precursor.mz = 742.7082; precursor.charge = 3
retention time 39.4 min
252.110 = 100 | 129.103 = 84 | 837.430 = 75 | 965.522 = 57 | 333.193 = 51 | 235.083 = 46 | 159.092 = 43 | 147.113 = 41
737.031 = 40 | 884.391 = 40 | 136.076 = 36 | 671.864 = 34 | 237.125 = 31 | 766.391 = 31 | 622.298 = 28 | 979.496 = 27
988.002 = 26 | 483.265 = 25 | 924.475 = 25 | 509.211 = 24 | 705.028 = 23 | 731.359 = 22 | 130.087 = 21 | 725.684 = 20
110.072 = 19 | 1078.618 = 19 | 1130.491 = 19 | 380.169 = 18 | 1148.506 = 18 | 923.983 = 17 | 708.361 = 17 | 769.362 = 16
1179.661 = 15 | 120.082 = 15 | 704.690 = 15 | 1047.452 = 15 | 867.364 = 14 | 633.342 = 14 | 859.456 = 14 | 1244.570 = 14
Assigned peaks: y1 (147.113), y2 (333.193), y6 (766.391), y7 (837.430), y8 (965.522), y8++ (483.265), y9 (1078.618), y10 (1179.661), y11++ (671.864), y14++ (859.456), y15++ (923.983), y16++ (988.002), y17+++ (704.690), b2 (252.110), b3 (380.169), b4 (509.211), b5 (622.298), b6 (769.362), b7 (884.391), b8 (1047.452), b9 (1148.506), y1-H2O (129.103), y1-NH3 (130.087), y16-NH3++ (979.496), b2-NH3 (235.083), b7-NH3 (867.364), b9-H2O (1130.491), b10-NH3 (1244.570), p-NH3+++ (737.031), immonium H (110.072), immonium F (120.082), immonium Y (136.076), immonium W (159.092), y17+++ isotope (705.028)
Putative peptide: NHQELFDYTIKAFNTAWK (confidence 0.99)
Modifications: none; Monoisotopic mass: 2225.0906 Da; Precursor mass error: +5.5 ppm; Intensity explained: 89%; Cleavage: one end was not made by the enzyme

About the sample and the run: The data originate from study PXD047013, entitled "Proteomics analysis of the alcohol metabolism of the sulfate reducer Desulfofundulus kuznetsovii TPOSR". Origin (species): Desulfofundulus sp. TPOSR. The sample: strain: TPOSR (DSM 110707); genome: GCF_011393055.1; material: cells; treatment: lactate (20 mM) as electron donor; time: mid-exponential phase. Enzyme used for proteolysis: trypsin. Note that the data were acquired on Orbitrap Exploris 480 with HCD fragmentation.